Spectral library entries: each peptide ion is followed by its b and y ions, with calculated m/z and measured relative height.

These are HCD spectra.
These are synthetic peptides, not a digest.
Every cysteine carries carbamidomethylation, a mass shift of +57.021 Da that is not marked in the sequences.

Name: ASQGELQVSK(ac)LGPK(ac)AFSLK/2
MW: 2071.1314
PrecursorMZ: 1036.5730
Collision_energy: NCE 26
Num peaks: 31
147.113 30 y1
260.197 40 y2
287.135 20 b3
344.156 30 b4
347.229 150 y3
473.199 110 b5
494.297 150 y4
565.334 150 y5
586.283 130 b6
714.342 160 b7
735.440 10 y6
743.935 20 y13^2
800.477 20 y14^2
813.410 250 b8
832.493 310 y7
889.514 999 y8
893.509 20 y16^2
900.442 40 b9
957.538 50 y17^2
1002.598 440 y9
1070.548 80 b10
1172.704 200 y10
1183.632 140 b11
1240.653 50 b12
1259.736 829 y11
1358.804 390 y12
1486.863 250 y13
1507.812 20 b14
1599.947 140 y14
1725.917 20 b16
1786.011 20 y16

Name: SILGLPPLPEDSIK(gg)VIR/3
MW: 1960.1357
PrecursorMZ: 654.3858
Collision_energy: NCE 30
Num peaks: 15
175.119 10 y1
201.123 80 b2
314.207 10 b3
371.229 60 b4
484.313 20 b5
585.828 50 y9^2
629.409 10 y4
642.370 10 y10^2
690.896 20 y11^2
739.422 999 y12^2
829.525 20 y6
881.017 20 y15^2
944.552 10 y7
1170.648 70 y9
1380.785 20 y11

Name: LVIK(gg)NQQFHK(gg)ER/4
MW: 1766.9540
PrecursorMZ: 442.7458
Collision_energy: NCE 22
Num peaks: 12
213.160 130 b2
284.694 10 b4^2
415.717 40 y5^2
479.746 40 y6^2
481.580 90 y9^3
519.274 999 y10^3
543.776 40 y7^2
546.299 20 y3
552.297 260 y11^3
600.797 140 y8^2
683.358 10 y4
721.866 80 y9^2

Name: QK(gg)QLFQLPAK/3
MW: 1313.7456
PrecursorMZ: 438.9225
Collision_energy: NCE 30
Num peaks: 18
147.113 170 y1
158.105 20 y3^2
218.150 140 y2
250.135 10 b3^2
306.677 20 b4^2
315.203 999 y3
352.211 20 y6^2
371.204 110 b2
380.211 20 b5^2
428.287 340 y4
499.262 100 b3
549.309 10 b8^2
556.345 260 y5
612.346 90 b4
703.414 170 y6
759.415 30 b5
816.498 30 y7
887.473 20 b6

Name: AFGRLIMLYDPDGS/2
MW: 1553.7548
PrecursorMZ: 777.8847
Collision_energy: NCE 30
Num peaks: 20
106.050 10 y1
163.071 20 y2
219.113 10 b2
278.098 50 y3
375.151 999 y4
395.226 10 b7^2
432.235 40 b4
451.768 10 b8^2
490.178 270 y5
545.319 40 b5
653.241 30 y6
658.404 180 b6
766.325 20 y7
789.444 230 b7
897.366 20 y8
902.528 270 b8
1065.591 310 b9
1180.618 859 b10
1336.657 20 y12
1392.698 20 b12

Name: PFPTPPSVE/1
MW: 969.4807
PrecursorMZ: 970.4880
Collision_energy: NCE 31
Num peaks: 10
245.128 90 b2
342.181 20 b3
431.214 80 y4
443.229 30 b4
528.266 999 y5
540.282 20 b5
629.314 30 y6
726.367 90 y7
823.435 20 b8
873.435 50 y8

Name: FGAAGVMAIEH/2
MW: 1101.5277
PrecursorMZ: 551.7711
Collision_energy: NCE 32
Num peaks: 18
156.077 420 y1
205.097 999 b2
276.134 739 b3
285.119 310 y2
347.171 70 b4
350.178 20 y6^2
398.203 200 y3
404.193 50 b5
414.208 10 y8^2
469.241 220 y4
503.261 30 b6
600.281 440 y5
634.302 10 b7
699.349 110 y6
756.371 480 y7
827.408 270 y8
898.445 110 y9
955.467 200 y10

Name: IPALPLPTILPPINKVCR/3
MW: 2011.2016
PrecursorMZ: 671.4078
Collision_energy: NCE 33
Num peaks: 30
175.119 160 y1
211.144 220 b2
282.181 529 b3
335.150 10 y2
338.682 10 y5^2
395.265 100 b4
434.218 30 y3
443.750 130 y7^2
492.276 909 y8^2
548.818 50 y9^2
562.313 20 y4
605.402 90 b6
655.884 10 y11^2
676.356 80 y5
704.411 360 y12^2
760.953 30 y13^2
789.440 40 y6
803.503 160 b8
809.479 240 y14^2
866.021 40 y15^2
886.493 270 y7
901.540 30 y16^2
916.587 170 b9
950.066 10 y17^2
983.545 999 y8
1029.671 50 b10
1096.630 130 y9
1209.714 20 y10
1310.761 20 y11
1407.814 80 y12

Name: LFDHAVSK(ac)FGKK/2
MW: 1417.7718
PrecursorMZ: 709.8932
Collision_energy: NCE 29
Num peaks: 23
147.113 320 y1
261.160 180 b2
275.208 80 y2
332.229 210 y3
376.187 60 b3
479.298 140 y4
513.246 170 b4
522.303 999 y9^2
579.817 599 y10^2
584.283 539 b5
649.403 60 y5
653.351 320 y11^2
683.351 360 b6
736.435 509 y6
770.383 60 b7
835.504 569 y7
906.541 809 y8
940.489 140 b8
1043.600 220 y9
1087.557 190 b9
1144.579 130 b10
1158.627 290 y10
1272.674 110 b11

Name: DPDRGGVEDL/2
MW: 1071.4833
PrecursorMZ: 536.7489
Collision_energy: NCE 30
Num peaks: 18
132.102 649 y1
213.087 70 b2
247.129 919 y2
299.633 20 b6^2
328.114 30 b3
349.167 110 b7^2
376.171 60 y3
413.688 460 b8^2
471.202 480 b9^2
479.235 120 y9^2
484.215 90 b4
541.237 20 b5
598.258 190 b6
697.326 639 b7
745.384 90 y7
826.369 999 b8
860.411 120 y8
941.396 659 b9

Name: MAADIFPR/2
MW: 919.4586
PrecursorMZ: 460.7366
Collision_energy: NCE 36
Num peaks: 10
175.119 400 y1
203.085 350 b2
272.172 260 y2
274.122 90 b3
389.149 20 b4
419.240 250 y3
532.324 999 y4
647.351 390 y5
718.388 679 y6
789.425 470 y7